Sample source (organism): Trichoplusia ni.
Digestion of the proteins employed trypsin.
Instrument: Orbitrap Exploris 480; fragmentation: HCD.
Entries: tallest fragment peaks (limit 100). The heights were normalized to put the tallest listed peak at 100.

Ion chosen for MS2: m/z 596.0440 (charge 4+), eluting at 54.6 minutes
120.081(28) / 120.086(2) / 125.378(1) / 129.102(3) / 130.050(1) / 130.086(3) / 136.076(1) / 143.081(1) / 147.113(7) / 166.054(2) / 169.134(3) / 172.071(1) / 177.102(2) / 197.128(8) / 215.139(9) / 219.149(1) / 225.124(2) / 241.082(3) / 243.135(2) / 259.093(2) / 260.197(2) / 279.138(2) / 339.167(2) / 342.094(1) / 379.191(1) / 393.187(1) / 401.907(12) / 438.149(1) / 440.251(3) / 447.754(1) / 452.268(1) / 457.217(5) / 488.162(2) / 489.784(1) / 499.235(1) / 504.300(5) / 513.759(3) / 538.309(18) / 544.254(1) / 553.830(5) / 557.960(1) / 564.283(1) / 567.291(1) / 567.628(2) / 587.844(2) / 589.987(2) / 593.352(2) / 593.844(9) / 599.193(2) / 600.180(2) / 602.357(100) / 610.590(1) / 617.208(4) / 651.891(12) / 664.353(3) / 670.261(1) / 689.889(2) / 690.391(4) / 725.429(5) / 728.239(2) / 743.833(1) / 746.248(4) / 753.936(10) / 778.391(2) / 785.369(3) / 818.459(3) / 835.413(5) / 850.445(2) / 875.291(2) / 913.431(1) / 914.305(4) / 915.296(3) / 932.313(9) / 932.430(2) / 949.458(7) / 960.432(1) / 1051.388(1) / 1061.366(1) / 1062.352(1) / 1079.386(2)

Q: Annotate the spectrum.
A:
m/z 120.081: imm(F)
m/z 129.102: y1-H2O
m/z 130.086: y1-NH3
m/z 147.113: y1
m/z 169.134: internal-VP-CO
m/z 197.128: internal-VP
m/z 241.082: internal-EE-H2O
m/z 259.093: internal-EE
m/z 342.094: b3-NH3
m/z 401.907: y11(3+)
m/z 447.754: y8(2+)
m/z 488.162: b4
m/z 504.300: y9(2+)
m/z 553.830: y10(2+)
m/z 593.352: y11-H2O(2+)
m/z 593.844: y11-NH3(2+)
m/z 599.193: b5-H2O
m/z 600.180: b5-NH3
m/z 602.357: y11(2+)
m/z 617.208: b5
m/z 651.891: y12(2+)
m/z 725.429: y13(2+)
m/z 728.239: b6-H2O
m/z 746.248: b6
m/z 753.936: y14(2+)
m/z 818.459: y15(2+)
m/z 875.291: b7
m/z 914.305: b8-H2O
m/z 932.313: b8
m/z 1051.388: a9
m/z 1061.366: b9-H2O
m/z 1062.352: b9-NH3
m/z 1079.386: b9

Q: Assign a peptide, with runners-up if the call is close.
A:
  QDDEEEEGFVPVISHGRRPGK, 99%

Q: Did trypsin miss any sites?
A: missed=1; after R17.